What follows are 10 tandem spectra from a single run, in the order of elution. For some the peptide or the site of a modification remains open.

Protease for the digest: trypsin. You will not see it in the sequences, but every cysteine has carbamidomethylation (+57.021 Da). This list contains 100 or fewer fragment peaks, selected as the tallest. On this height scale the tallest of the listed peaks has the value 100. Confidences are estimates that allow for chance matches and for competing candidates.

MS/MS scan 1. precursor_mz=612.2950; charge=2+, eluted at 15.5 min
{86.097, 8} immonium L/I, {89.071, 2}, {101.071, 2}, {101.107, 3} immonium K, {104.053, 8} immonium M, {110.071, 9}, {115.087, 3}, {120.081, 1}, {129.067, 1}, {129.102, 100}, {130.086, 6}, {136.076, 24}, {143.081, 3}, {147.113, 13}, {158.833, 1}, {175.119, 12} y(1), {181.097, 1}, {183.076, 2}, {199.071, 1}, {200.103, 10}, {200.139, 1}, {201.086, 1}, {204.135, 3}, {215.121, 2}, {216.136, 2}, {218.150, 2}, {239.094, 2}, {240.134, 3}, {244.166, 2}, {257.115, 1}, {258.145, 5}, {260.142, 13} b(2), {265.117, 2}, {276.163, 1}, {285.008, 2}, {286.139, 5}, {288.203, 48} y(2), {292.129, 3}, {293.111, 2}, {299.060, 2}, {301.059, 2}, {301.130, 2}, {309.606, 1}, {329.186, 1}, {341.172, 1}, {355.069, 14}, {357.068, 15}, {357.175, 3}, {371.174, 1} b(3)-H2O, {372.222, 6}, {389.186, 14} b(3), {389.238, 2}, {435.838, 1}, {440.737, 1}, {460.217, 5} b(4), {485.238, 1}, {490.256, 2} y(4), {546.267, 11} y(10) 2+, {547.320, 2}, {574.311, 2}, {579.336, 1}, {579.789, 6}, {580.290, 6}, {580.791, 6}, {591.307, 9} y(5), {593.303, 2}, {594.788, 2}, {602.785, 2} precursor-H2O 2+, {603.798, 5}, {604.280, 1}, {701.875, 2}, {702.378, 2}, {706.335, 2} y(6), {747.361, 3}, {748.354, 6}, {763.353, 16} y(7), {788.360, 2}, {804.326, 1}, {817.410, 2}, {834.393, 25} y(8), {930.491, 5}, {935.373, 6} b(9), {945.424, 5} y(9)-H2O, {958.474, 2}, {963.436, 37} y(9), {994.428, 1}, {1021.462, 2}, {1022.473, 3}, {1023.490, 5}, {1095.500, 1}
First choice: MKEAGDTSDLR at M+1 - firm, 99%
Intensity explained: 40%

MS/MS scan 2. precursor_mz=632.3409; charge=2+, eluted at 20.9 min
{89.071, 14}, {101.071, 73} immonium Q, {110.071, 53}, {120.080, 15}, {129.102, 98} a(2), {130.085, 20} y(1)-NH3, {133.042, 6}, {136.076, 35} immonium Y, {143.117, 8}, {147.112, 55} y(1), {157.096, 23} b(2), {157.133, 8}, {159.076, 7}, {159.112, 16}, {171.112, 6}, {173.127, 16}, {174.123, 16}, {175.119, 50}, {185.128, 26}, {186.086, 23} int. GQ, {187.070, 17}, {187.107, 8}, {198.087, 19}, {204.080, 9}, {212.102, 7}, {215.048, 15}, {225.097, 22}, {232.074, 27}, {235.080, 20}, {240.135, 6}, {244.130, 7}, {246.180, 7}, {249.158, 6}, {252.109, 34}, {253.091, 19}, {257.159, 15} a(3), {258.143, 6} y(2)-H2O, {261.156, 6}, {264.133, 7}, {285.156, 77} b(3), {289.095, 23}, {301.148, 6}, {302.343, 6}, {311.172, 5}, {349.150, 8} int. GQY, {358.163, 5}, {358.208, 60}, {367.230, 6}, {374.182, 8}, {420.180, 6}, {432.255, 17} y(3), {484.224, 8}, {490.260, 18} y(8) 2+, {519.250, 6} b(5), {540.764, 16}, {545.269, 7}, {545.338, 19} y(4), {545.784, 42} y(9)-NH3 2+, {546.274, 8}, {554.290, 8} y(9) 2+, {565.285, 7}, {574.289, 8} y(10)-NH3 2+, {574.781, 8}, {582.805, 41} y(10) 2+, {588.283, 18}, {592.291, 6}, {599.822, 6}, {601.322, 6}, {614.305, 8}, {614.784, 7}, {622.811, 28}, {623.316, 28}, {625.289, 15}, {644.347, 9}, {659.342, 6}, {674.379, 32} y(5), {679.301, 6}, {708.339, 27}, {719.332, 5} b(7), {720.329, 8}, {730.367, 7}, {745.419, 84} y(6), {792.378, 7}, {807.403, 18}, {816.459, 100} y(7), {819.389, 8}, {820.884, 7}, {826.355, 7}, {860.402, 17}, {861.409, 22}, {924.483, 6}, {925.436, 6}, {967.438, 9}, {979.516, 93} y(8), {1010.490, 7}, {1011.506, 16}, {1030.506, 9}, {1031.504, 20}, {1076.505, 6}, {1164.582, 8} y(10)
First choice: VGQYAAEIRD[+14.0157]K - fair, 70% / VGQYAAEIR[+14.0157]DK - speculative, 20%
These differ only in where the modification sits.

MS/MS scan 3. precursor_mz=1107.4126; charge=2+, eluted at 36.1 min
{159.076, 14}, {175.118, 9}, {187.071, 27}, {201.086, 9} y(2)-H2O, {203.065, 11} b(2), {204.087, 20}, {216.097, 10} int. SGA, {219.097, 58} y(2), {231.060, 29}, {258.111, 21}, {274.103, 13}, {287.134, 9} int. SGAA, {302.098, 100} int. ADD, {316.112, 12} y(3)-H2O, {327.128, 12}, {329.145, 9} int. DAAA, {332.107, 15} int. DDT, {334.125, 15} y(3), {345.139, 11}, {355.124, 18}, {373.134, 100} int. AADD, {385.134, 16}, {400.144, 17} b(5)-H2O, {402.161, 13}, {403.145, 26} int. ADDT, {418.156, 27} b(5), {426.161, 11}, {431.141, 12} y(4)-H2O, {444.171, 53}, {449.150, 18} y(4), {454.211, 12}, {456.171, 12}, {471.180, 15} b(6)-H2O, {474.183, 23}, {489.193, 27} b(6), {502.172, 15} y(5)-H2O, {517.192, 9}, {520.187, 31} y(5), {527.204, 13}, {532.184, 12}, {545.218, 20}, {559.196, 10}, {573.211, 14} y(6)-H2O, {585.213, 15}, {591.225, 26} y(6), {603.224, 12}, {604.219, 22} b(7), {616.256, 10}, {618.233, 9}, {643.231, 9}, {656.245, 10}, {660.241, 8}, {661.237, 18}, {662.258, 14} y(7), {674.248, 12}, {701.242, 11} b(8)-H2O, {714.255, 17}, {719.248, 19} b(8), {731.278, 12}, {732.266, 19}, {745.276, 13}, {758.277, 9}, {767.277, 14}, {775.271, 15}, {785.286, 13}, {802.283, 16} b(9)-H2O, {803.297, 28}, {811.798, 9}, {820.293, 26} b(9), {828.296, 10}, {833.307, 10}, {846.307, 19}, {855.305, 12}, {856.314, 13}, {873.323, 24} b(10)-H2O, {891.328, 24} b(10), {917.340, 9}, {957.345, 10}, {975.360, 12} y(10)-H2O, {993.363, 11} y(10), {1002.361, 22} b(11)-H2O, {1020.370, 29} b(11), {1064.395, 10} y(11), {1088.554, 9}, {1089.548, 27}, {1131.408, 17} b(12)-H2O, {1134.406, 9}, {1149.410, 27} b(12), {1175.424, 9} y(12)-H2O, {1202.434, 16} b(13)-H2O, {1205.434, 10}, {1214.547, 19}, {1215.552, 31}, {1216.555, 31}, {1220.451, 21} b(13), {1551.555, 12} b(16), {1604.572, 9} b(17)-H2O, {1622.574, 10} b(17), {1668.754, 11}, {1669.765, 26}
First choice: SDSGAADDTAEEATDDAAADDAE at M+1 - firm, 99%
Intensity explained: 52%

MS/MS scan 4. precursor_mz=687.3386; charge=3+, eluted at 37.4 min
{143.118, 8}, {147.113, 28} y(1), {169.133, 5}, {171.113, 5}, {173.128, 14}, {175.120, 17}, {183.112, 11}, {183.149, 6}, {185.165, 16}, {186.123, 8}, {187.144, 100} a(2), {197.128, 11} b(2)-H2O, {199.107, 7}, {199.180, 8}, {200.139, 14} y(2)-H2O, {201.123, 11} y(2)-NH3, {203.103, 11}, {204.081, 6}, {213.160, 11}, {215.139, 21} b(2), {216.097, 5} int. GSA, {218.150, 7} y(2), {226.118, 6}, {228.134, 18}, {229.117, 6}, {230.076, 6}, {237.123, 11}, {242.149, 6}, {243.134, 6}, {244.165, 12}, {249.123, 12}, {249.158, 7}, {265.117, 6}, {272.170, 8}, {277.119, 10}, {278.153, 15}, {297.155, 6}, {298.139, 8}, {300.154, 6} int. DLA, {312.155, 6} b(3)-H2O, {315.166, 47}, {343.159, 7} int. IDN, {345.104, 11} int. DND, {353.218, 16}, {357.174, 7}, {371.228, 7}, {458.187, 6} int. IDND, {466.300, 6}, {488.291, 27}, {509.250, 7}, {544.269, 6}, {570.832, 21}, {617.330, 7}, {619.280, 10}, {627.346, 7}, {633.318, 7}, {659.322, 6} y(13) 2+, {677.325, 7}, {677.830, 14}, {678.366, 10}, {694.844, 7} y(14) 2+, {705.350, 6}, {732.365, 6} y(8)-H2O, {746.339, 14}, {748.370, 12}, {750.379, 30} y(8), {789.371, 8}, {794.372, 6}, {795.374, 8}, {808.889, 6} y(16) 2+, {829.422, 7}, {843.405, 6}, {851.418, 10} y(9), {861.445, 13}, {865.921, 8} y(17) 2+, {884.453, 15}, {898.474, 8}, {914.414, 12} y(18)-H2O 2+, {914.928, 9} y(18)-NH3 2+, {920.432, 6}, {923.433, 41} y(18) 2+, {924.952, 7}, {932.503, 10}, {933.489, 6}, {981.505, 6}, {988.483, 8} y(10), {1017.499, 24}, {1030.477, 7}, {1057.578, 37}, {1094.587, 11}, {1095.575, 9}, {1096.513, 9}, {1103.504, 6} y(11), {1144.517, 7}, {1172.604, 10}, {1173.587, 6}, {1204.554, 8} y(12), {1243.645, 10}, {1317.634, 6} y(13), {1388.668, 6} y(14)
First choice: TIDNDLALTDHTP[+15.9949]GFGSAAK - fair, 70%

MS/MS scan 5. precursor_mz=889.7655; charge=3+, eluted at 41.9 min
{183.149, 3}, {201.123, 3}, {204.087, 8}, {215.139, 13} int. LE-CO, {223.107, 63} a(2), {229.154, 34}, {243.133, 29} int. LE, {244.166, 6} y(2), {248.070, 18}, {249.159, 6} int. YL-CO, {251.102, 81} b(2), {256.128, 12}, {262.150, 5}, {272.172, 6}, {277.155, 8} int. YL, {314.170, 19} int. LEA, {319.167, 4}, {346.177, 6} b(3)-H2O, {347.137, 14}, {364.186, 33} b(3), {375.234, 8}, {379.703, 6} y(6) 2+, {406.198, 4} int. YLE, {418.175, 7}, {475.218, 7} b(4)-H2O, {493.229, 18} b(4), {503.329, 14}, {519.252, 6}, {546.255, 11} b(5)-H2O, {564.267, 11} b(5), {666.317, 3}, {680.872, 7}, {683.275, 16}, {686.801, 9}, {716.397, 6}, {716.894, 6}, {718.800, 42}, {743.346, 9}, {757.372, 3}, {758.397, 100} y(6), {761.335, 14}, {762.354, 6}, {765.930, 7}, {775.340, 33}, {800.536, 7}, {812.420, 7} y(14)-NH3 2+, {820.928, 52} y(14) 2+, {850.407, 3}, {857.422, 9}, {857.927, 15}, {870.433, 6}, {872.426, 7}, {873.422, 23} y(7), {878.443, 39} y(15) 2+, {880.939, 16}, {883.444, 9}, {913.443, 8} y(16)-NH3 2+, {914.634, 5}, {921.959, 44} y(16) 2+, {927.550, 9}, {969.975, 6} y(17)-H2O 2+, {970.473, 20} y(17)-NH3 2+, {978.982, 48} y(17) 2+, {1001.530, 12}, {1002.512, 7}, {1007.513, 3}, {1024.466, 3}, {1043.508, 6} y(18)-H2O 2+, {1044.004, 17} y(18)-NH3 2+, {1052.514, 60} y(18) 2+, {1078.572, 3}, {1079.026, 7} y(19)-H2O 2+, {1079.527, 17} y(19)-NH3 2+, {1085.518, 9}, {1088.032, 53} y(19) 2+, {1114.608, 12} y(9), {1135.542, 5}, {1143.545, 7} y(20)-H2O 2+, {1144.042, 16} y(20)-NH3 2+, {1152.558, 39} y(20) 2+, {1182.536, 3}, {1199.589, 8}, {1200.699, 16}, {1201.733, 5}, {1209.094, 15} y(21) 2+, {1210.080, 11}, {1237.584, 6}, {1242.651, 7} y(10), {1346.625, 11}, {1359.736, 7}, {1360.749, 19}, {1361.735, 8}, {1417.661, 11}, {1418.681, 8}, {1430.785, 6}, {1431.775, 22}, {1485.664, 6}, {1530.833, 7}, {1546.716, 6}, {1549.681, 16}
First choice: SYLEAFNSN[+0.9840]GNNLQLKDPTCRPK - firm, 98%
Mass error: -0.4 ppm
Intensity explained: 60%
Protein's organism: Homo sapiens

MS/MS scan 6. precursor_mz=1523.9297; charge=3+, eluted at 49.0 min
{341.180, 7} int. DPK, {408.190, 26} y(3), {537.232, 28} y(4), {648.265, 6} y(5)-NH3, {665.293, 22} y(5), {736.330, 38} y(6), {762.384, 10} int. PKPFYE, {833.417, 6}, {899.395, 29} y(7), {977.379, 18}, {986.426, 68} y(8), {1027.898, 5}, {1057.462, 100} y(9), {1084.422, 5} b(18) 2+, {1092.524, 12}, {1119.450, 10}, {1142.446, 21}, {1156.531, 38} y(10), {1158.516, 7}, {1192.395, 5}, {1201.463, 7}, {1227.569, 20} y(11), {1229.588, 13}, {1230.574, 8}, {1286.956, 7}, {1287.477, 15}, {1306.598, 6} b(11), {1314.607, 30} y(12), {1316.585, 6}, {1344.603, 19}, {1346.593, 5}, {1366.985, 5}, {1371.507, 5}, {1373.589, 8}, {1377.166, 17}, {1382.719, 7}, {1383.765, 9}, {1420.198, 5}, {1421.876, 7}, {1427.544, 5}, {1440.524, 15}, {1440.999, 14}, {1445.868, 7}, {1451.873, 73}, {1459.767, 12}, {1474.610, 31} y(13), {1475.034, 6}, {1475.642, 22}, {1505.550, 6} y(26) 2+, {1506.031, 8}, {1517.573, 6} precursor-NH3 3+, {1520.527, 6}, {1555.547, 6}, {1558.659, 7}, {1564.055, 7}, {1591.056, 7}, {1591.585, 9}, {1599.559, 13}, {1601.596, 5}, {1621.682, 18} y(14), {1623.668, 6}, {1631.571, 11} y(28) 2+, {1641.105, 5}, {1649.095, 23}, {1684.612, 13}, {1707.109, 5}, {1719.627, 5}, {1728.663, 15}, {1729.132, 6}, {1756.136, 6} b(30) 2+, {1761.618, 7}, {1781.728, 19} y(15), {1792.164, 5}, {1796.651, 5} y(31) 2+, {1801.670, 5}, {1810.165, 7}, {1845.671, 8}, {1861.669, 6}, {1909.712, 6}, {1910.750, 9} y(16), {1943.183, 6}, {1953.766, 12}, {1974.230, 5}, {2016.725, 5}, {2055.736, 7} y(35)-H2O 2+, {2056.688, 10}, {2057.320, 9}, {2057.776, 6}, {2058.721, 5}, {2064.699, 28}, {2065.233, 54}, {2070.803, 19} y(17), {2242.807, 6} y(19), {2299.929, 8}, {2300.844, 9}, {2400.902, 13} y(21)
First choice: VDPKPFYEACVHDSCSCDTGGDCECFCSAVASYAQECTK at M+2 - firm, 99%
Intensity explained: 45%
Protein's organism: Homo sapiens

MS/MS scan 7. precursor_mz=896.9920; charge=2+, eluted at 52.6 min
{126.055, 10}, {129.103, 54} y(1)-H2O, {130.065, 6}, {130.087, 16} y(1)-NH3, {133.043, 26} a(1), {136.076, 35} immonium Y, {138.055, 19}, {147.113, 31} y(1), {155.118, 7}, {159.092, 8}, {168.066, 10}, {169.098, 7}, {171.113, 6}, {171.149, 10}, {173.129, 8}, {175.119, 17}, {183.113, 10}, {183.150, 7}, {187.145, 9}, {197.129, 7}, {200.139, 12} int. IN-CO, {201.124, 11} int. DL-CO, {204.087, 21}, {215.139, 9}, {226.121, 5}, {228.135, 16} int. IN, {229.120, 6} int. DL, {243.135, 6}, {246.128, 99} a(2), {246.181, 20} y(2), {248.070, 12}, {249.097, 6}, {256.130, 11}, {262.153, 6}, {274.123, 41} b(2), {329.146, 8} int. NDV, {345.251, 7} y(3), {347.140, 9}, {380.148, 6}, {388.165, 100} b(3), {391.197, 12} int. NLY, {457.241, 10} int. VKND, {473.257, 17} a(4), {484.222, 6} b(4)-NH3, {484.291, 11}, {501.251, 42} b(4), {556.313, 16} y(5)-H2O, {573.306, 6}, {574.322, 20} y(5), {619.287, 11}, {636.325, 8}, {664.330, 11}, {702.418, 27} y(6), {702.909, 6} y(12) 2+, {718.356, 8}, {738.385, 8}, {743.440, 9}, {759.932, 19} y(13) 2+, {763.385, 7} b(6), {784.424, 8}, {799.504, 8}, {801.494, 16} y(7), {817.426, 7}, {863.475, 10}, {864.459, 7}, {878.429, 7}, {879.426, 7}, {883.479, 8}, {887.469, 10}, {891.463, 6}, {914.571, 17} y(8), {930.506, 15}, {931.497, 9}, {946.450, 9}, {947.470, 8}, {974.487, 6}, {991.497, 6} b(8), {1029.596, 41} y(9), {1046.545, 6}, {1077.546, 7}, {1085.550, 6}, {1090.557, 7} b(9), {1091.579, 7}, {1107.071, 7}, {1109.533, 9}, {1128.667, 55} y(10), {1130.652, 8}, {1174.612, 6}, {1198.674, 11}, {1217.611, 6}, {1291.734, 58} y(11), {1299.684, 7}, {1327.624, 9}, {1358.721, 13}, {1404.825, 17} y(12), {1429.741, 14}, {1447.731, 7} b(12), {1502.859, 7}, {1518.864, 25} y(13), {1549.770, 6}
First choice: CINLYVDLVKNDVVK at M+1 - firm, 99%
Intensity explained: 62%

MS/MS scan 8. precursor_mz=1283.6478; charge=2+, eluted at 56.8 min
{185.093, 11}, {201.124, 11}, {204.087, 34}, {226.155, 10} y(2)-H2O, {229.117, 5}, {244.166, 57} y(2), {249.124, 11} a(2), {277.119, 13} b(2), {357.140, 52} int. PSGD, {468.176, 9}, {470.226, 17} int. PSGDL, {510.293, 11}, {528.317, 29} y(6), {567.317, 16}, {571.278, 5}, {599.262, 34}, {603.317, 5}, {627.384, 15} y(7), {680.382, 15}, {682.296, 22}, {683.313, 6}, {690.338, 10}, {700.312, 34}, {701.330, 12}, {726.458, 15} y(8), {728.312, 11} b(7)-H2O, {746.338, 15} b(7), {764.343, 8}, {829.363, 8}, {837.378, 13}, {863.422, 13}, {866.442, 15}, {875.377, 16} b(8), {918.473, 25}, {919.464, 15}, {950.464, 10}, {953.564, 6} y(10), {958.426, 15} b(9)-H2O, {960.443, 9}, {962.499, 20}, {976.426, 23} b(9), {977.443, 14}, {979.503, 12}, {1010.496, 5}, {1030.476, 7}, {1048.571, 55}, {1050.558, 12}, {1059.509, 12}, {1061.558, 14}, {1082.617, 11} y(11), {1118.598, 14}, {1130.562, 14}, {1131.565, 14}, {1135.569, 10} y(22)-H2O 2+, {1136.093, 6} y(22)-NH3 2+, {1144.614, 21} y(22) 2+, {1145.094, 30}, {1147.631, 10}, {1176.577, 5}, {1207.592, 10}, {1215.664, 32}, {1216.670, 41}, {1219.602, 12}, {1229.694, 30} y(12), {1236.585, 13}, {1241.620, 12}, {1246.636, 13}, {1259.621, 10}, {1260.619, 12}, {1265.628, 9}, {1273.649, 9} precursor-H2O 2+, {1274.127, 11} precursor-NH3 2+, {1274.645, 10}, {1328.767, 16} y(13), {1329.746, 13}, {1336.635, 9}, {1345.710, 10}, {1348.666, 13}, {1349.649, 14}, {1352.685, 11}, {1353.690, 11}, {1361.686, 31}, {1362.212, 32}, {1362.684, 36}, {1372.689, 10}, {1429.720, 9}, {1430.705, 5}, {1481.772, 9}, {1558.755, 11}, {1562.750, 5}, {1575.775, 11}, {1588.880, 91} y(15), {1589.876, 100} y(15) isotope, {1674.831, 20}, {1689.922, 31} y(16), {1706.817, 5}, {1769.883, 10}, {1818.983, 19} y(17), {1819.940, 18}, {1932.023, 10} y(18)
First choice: FEPSGDLETPYVFEQVVVGGAVPK at M+2 - firm, 99%
Intensity explained: 39%

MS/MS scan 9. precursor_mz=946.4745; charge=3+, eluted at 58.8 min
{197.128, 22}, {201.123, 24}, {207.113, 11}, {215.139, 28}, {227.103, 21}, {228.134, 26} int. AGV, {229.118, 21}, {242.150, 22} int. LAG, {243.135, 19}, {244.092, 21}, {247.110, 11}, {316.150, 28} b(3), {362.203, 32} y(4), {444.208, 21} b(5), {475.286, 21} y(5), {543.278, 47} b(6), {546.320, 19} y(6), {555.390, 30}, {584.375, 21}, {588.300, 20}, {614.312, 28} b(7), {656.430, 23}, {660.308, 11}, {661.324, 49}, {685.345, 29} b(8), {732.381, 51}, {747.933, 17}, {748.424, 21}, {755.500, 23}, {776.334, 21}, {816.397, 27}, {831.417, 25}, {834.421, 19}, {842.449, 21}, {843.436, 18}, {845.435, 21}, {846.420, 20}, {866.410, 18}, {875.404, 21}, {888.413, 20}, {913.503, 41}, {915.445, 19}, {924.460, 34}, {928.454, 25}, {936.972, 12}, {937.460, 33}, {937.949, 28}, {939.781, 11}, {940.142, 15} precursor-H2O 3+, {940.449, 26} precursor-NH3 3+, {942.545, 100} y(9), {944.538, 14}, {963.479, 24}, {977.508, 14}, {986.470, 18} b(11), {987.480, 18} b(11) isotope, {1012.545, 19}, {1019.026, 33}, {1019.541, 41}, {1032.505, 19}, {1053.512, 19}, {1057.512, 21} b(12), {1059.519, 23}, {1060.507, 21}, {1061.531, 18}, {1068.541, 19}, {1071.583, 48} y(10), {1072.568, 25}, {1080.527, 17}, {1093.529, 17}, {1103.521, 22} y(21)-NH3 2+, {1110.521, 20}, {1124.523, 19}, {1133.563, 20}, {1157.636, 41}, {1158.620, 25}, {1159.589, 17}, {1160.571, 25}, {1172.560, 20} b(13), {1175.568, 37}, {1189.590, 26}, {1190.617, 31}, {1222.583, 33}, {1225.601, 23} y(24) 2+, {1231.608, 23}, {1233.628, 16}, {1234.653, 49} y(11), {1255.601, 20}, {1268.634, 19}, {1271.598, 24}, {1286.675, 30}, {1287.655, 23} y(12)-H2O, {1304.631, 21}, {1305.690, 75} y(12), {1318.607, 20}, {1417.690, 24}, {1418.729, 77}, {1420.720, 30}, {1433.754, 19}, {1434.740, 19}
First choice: SDLAGVAASDVAN[+0.9840]M[+15.9949]VIAYEPIWAIGTGK at M+1 - fair, 80% / SDLAGVAASDVANM[+15.9949]VIAYEPIWAIGTGK at M+2 - speculative, 10%
Deamidation and a 13C precursor both add about 1 Da.

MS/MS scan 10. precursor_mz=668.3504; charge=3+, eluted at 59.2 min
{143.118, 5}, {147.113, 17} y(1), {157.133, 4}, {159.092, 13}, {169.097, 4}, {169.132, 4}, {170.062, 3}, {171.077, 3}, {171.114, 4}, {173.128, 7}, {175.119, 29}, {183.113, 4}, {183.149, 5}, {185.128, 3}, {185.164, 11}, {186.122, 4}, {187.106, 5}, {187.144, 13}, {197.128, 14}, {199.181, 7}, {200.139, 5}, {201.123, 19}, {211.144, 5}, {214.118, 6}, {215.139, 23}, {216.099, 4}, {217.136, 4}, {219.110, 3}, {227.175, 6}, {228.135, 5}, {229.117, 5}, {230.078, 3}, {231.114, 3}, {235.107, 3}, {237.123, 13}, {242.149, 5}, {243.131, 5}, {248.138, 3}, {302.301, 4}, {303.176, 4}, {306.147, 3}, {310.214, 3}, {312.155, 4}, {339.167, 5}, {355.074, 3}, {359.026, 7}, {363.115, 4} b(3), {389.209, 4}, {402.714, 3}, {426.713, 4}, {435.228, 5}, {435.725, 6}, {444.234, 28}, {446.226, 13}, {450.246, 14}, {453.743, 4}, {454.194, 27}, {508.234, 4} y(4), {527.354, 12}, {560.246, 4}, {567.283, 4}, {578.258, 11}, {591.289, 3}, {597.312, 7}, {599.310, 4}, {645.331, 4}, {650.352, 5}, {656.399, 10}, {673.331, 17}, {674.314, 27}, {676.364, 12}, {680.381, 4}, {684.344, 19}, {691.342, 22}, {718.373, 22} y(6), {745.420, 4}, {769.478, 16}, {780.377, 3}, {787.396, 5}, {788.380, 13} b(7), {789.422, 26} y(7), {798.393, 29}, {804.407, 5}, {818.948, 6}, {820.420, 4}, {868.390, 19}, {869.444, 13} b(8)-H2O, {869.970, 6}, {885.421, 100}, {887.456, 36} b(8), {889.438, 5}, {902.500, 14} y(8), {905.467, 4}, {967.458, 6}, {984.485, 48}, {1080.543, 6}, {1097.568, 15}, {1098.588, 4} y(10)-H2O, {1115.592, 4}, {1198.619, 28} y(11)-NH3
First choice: MACLAQLVN[+0.9840]VIAPIMTEK - speculative, 35%